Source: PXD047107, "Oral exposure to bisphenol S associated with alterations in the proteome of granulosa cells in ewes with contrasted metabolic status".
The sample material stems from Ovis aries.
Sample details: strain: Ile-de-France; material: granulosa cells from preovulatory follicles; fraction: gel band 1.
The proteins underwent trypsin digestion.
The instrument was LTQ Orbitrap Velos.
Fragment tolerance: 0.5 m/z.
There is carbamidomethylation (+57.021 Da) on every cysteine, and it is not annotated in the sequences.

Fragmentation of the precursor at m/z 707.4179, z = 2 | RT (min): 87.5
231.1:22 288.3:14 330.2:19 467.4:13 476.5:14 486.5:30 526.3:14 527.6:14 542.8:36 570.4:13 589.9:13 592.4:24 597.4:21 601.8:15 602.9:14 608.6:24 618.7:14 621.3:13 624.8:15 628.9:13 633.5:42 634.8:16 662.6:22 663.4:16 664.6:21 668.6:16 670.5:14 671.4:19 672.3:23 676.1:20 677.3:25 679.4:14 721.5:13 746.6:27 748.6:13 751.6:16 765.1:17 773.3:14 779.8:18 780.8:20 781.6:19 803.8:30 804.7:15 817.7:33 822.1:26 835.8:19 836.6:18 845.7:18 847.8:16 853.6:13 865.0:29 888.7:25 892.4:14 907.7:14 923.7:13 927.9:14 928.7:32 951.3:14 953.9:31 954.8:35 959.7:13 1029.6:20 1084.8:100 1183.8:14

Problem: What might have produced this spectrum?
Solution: MVVPVAALFTPLR
Posterior probability: 0.99

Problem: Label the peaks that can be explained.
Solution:
231.1	b2
288.3	y2
330.2	b3
486.5	y4
526.3	b5
542.8	y10++
592.4	y11++
597.4	b6
633.5	y5
668.6	b7
746.6	y6
817.7	y7
888.7	y8
928.7	b9
1029.6	b10
1084.8	y10
1183.8	y11

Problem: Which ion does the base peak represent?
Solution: m/z 1084.8, ion y10, the last 10 residues (PVAALFTPLR), charge 1+.

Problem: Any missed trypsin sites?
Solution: No missed cleavages.

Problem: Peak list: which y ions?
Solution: y2, y4, y5, y6, y7, y8, y10 and y11.